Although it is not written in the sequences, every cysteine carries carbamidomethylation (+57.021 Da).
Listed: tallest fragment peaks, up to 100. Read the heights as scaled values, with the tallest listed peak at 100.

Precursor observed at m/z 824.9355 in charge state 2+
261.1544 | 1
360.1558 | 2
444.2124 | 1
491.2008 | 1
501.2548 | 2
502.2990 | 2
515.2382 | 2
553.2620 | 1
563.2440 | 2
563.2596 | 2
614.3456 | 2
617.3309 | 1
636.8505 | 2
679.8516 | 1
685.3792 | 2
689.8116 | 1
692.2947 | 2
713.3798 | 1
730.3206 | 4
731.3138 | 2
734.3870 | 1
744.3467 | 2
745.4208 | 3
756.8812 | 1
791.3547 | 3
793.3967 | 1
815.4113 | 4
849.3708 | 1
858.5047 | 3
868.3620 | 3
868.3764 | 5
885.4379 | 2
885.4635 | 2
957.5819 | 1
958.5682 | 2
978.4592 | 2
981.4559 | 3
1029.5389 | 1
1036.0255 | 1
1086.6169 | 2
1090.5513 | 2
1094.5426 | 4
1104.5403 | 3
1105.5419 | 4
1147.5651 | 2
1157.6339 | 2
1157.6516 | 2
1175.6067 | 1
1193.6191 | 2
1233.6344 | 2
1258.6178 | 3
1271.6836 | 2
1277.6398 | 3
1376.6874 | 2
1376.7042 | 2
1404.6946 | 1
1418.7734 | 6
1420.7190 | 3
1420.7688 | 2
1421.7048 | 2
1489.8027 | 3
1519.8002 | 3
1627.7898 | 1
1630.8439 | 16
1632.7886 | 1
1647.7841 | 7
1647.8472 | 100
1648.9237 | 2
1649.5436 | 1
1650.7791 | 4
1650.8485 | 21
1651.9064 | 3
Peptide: ETFNAEVLKDQLNK
Posterior probability: 90%
Formula: C72H117N19O25
Mass error: +5.8 ppm
Intensity explained: 14%
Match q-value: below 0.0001
Order not fixed by the main ion series: Q11-L12, N13-K14
Ion assignments:
| m/z | ion |
|---|---|
| 261.1544 | y2 |
| 360.1558 | b3-H2O |
| 502.2990 | y4 |
| 563.2440 | b5 |
| 617.3309 | y5 |
| 692.2947 | b6 |
| 745.4208 | y6 |
| 791.3547 | b7 |
| 858.5047 | y7 |
| 957.5819 | y8 |
| 1086.6169 | y9 |
| 1147.5651 | b10 |
| 1157.6516 | y10 |
| 1258.6178 | b11-NH3 |
| 1271.6836 | y11 |
| 1418.7734 | y12 |
| 1519.8002 | y13 |

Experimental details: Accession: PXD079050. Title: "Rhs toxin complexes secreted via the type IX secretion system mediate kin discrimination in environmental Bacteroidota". The biological source of the sample is Chryseobacterium nematophagum. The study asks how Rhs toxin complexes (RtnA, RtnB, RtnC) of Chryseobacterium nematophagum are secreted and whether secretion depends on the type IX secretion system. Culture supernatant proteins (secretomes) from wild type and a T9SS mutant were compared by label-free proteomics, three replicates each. Sample conditions: material: culture supernatant (secreted proteins); time: overnight culture; extract: TCA precipitation. For digestion, trypsin was used. Acquisition instrument: timsTOF HT.